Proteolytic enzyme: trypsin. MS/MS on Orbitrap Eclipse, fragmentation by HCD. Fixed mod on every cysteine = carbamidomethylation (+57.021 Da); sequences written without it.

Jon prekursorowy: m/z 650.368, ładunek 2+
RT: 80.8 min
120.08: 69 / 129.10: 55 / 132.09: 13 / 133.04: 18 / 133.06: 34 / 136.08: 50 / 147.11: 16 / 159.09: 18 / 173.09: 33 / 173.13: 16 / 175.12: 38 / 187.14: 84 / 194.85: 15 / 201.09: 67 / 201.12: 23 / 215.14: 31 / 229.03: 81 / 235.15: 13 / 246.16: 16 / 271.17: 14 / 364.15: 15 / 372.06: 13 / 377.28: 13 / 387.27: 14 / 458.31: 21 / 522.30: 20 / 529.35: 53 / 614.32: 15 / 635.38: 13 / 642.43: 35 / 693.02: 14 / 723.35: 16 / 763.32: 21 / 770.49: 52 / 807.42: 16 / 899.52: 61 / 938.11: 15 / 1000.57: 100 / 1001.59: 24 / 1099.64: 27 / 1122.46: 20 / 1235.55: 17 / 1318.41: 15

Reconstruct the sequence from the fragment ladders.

A precursor at m/z 650.368 with charge 2+ means a neutral mass of 1298.721 Da.

Start at 19.018 (water plus a proton) and follow the y series from the C-terminus:
y1 175.12: +156.10 = R
y3 387.27: +212.15 = possibly L/I + V (order not shown)
y4 458.31: +71.04 = A
y5 529.35: +71.04 = A
y6 642.43: +113.08 = L/I
y7 770.49: +128.06 = Q
y8 899.52: +129.03 = E
y9 1000.57: +101.05 = T
y10 1099.64: +99.07 = V
Between the last y ion and the whole peptide (MH+): 200.09 = possibly A + E (order not shown)

Combined: (200.09 Da)VTEQLAA(212.15 Da)R. These steps give only the mass of each gap. Each L may be isoleucine.

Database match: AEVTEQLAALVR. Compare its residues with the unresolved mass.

The gap of 200.09 is AE, calculated 200.080.
The gap of 212.15 is LV, calculated 212.152.
Peptide mass: 1298.719 Da (calculated).

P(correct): 0.99
Interpreted peaks: y9+ = 1000.57, b2+ = 201.09, y8+ = 899.52, y5+ = 529.35, y7+ = 770.49, y1+ = 175.12, y6+ = 642.43, a2+ = 173.09, y10+ = 1099.64, y4+ = 458.31, y3+ = 387.27